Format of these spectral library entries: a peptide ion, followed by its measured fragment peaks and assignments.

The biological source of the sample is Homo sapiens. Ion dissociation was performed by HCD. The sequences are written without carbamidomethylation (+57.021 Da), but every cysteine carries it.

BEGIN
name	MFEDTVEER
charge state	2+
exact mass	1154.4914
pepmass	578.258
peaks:
[110.074,5]
[119.909,4]
[120.083,35] [immonium F]
[129.104,38]
[136.078,8]
[175.121,15] [y1]
[199.183,6]
[206.103,25]
[222.435,5]
[244.168,5]
[251.125,96] [a2]
[304.165,7] [y2]
[327.212,6]
[433.209,9] [y3]
[572.313,8]
[633.328,33] [y5]
[748.358,34] [y6]
[859.391,15] [y7-H2O]
[877.400,100] [y7]
[1024.476,41] [y8]
[1084.557,9]
[1093.428,9]
END
Conf.: confident